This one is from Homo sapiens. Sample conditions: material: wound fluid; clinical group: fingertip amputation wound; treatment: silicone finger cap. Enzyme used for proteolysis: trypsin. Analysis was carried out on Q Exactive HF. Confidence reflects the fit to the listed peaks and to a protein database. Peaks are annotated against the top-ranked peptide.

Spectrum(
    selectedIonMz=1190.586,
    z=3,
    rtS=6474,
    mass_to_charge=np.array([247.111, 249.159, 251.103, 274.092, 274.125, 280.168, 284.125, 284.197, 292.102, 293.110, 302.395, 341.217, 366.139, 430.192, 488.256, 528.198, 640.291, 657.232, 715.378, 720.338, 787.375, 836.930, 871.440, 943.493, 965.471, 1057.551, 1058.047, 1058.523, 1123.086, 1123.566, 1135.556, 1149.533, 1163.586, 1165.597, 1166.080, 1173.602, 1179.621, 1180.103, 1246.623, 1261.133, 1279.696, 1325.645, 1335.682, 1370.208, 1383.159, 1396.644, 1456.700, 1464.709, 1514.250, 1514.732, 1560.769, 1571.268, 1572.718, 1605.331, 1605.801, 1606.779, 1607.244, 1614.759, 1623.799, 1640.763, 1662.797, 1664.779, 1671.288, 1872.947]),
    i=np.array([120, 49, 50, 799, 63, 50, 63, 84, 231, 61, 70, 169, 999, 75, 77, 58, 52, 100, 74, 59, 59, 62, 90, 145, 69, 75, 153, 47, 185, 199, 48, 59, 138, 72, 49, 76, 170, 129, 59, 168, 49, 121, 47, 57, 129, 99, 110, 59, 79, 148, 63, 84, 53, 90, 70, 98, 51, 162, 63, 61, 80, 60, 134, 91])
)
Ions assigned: 488.256 is y4 | 715.378 is y6 | 943.493 is y8 | 1058.523 is y9 | 1058.047 is y19++ | 1123.566 is y20++ | 1180.103 is y21++ | 1514.732 is y26++ | 341.217 is b3 | 1606.779 is y28-NH3++ | 1662.797 is y29-H2O++ | 640.291 is b6-NH3 | 787.375 is b7-NH3
Candidate: VQLSNDFDEYIMAIEQTIK(+42.05)SGSDEVQVGQQR, doubtful